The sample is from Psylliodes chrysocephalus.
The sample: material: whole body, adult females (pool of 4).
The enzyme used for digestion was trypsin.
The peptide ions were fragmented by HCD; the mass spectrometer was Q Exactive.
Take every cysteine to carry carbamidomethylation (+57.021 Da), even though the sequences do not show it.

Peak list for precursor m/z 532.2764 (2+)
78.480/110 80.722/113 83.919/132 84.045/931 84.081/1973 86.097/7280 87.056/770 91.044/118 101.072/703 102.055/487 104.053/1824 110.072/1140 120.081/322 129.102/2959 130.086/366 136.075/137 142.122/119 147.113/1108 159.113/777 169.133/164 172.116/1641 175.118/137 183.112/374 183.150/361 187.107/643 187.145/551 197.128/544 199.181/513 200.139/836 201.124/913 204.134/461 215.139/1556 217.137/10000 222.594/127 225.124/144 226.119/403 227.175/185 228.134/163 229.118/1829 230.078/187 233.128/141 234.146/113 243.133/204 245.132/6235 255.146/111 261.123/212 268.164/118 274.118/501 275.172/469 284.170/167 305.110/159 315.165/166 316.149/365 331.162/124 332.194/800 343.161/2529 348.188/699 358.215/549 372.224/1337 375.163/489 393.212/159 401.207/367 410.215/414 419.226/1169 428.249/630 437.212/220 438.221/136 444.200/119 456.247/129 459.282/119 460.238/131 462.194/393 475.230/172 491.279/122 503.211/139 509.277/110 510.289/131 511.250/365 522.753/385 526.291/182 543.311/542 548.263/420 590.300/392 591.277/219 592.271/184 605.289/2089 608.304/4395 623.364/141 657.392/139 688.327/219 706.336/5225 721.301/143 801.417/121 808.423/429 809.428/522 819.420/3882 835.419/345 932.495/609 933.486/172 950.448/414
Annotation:
147.113: y1 +K
234.146: y2 +S
348.188: y3 +N
511.250: y4 +Y
608.304: y5 +P
229.118: b2 +ID
343.161: b3 +N
456.247: b4 +I
129.102: y1-H2O
130.086: y1-NH3
331.162: y3-NH3
591.277: y5-NH3
201.124: a2
315.165: a3
428.249: a4
375.163: int PYN
84.081: imm. K-NH3
86.097: imm. L/I
87.056: imm. N
136.075: imm. Y
Leading candidate: IDNIPYNSK (very strong, 99%)
Modifications: none
Calculated mass: 1062.5346 Da
Bonds covered: 7 of 8
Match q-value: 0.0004
From protein: non-specific serine/threonine protein kinase (PSYICH_LOCUS4557, A0A9P0CR31)
Protein's organism: Psylliodes chrysocephalus